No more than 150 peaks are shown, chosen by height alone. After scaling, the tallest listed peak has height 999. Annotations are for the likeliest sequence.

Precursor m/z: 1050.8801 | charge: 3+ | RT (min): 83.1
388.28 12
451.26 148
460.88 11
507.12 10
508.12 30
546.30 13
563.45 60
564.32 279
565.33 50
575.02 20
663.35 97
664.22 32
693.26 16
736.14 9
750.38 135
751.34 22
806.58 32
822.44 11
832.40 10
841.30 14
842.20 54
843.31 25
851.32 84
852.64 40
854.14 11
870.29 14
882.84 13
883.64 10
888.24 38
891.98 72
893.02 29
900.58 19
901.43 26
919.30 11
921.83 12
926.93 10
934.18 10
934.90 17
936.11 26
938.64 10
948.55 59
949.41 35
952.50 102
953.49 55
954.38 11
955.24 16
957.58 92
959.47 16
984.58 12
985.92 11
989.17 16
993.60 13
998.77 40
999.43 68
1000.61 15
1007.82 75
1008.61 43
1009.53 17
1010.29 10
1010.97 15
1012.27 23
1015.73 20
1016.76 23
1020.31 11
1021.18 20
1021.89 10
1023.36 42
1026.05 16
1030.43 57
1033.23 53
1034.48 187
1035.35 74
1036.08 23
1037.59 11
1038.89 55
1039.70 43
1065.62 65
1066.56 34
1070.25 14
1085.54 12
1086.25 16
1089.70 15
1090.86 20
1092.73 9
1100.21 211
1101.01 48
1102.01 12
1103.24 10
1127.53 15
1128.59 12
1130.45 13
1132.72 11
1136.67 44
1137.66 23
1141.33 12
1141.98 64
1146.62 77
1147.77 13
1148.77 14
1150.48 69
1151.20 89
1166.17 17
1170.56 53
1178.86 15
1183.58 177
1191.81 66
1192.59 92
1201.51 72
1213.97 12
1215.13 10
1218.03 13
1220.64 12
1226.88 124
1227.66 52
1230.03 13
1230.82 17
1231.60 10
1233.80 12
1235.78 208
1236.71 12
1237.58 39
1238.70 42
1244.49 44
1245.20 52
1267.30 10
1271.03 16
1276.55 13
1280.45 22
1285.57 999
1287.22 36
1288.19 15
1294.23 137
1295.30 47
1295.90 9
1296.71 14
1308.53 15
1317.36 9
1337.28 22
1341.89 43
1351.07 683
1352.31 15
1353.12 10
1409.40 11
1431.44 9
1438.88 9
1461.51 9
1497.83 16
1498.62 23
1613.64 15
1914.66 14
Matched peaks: y1 451.26, y2 564.32, y2 M+1 565.33, y3 663.35, y3 M+1 664.22, y4 750.38, y4 M+1 751.34, y5 851.32, y6 952.50, y6 M+1 953.49, b14^2 957.58, b15^2 1007.82, b16-H2O^2 1034.48, y7 1065.62, y7 M+1 1066.56, b17^2 1100.21, y8 1136.67, y8 M+1 1137.66, b18^2 1150.48, b20-H2O^2 1235.78, y9 1237.58, b20^2 1244.49, b21-H2O^2 1285.57, b21^2 1294.23, b22^2 1351.07
Plausible peptides:
1. [TMTpro]-TFHETLDC[Carbamidomethyl]C[Carbamidomethyl]GSSTLTALTTSVLK[TMTpro] 99%
Modifications: a TMTpro tag on the N-terminus, carbamidomethylation on C8, carbamidomethylation on C9 and a TMTpro tag on K23 | Elemental formula: C123[13C]14H226N30[15N]4O45S2 | Calculated monoisotopic mass: 3149.6234 Da | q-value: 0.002 | Protein: CD81 antigen (CD81, P60033) | Observed mass: 3149.618 Da

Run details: Sample source (organism): Homo sapiens. Enzymatic digestion was performed using trypsin. Setup: Orbitrap Fusion Lumos, CID. Expect fragment mass errors of up to 0.5 m/z.